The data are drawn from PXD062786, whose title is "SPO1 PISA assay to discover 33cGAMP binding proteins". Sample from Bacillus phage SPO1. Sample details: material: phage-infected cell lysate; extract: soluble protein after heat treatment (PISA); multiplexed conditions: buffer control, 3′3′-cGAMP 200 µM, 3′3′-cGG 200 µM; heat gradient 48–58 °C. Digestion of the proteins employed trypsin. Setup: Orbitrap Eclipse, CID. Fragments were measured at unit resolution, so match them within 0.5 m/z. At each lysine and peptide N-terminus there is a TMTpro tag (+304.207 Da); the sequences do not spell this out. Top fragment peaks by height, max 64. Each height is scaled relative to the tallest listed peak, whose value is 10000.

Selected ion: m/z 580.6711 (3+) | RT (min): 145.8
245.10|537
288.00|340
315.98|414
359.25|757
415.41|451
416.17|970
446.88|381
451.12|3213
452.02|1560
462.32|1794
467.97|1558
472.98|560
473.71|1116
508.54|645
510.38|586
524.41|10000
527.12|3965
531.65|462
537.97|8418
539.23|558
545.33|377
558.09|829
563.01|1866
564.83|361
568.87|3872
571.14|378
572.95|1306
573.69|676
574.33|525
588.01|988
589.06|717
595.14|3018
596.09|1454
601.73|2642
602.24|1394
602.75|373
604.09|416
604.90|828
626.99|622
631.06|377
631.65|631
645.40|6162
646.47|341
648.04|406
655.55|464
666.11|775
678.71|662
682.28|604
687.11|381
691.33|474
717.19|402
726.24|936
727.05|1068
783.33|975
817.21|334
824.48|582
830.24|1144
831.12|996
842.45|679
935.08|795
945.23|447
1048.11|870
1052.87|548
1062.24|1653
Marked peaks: 451.12 = y1, 595.14 = y3, 666.11 = y4, 568.87 = y8(2+), 604.09 = b3, 717.19 = b4, 830.24 = b5, 416.17 = b5(2+), 945.23 = b6, 473.71 = b6(2+), 572.95 = b8(2+), 601.73 = b9(2+), 645.40 = b10(2+), 537.97 = y2 or b7(2+), 596.09 = y3 M+1
First choice: AIDLIDEAGSK (65%); AIDLLDEAGSK (35%)